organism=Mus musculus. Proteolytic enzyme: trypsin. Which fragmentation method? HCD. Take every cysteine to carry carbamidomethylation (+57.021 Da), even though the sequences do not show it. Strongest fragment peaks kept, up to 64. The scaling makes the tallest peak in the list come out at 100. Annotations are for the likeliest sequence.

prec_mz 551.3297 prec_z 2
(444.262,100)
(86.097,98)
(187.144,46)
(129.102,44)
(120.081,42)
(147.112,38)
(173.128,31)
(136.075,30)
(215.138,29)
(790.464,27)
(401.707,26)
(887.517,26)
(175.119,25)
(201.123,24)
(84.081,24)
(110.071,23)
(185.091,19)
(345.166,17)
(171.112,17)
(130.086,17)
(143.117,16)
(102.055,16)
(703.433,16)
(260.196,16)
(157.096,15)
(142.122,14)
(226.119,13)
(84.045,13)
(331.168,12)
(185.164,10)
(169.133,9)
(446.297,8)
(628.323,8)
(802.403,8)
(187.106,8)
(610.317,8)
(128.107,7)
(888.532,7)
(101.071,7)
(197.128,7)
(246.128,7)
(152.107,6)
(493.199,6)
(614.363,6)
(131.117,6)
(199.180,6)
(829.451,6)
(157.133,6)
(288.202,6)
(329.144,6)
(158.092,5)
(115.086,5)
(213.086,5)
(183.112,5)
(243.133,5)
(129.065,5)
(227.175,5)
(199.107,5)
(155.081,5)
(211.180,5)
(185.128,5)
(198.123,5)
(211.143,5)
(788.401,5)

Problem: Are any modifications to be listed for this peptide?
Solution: None to report.

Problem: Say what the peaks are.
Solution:
m/z 147.11: y1
m/z 260.20: y2
m/z 446.30: y4
m/z 703.43: y7
m/z 790.46: y8
m/z 887.52: y9
m/z 444.26: y9^2
m/z 215.14: b2
m/z 129.10: y1-H2O
m/z 130.09: y1-NH3
m/z 197.13: b2-H2O
m/z 187.14: a2
m/z 157.10: int PS-CO
m/z 171.11: int TP-CO
m/z 173.13: int SI-CO
m/z 183.11: int SI-H2O
m/z 185.09: int PS
m/z 187.11: int SV
m/z 199.11: int TP
m/z 201.12: int SI
m/z 329.14: int PSGS
m/z 84.08: imm. K-NH3
m/z 86.10: imm. L/I

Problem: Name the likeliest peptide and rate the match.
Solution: LTPSGSISVIK - 99%

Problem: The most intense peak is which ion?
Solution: m/z 444.262 = y9^2; the last 9 residues (PSGSISVIK), charge 2+.

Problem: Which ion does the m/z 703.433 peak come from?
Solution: The signal at m/z 703.433 is annotated y7: the last 7 residues (GSISVIK), charge 1+.

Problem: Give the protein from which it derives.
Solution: Inositol hexakisphosphate and diphosphoinositol-pentakisphosphate kinase 2 (Ppip5k2, Q6ZQB6), residues 647 to 657.